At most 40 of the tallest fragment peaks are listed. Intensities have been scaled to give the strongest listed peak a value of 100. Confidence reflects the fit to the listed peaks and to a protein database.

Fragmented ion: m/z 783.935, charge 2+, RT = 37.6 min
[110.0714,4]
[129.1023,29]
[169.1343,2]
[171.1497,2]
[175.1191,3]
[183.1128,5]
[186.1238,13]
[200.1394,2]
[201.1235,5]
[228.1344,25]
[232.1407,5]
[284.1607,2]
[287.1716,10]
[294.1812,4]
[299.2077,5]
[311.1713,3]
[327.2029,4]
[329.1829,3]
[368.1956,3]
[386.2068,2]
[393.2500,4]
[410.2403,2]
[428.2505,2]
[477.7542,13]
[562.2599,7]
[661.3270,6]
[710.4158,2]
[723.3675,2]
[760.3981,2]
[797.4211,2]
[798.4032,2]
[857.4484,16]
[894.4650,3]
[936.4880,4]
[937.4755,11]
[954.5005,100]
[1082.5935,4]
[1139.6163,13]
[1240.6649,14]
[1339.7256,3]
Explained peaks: 175.1191 y1+ +R; 232.1407 y2+ +G; 562.2599 y6+; 661.3270 y7+ +V; 760.3981 y8+ +V; 857.4484 y9+ +P; 954.5005 y10+ +P; 477.7542 y10++; 1082.5935 y11+ +K; 1139.6163 y12+ +G; 1240.6649 y13+ +T; 1339.7256 y14+ +V; 228.1344 b3+ +AGV; 327.2029 b4+ +V; 428.2505 b5+ +T; 710.4158 b8+ +GKP; 936.4880 y10-H2O+; 937.4755 y10-NH3+; 410.2403 b5-H2O+; 200.1394 a3+; 299.2077 a4+; 183.1128 int. VT-H2O; 186.1238 int. GK; 201.1235 int. VT; 287.1716 int. TGK; 294.1812 int. PPV; 393.2500 int. PPVV
Top hit: AGVVTGKPPVVGGSEGR
P(correct): 0.99
Theoretical neutral mass: 1565.8526 Da
Backbone bonds with an ion: 11 of 16
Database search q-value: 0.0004

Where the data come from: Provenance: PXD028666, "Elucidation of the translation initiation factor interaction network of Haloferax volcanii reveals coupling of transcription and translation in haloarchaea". The sample derives from Haloferax volcanii. Experimental condition: material: cytoplasmic extract, nickel affinity eluate; extract: His6-tag co-affinity isolation, tryptic digest. Digestion was done with trypsin. Precursors were fragmented using HCD; instrument: LTQ Orbitrap Velos.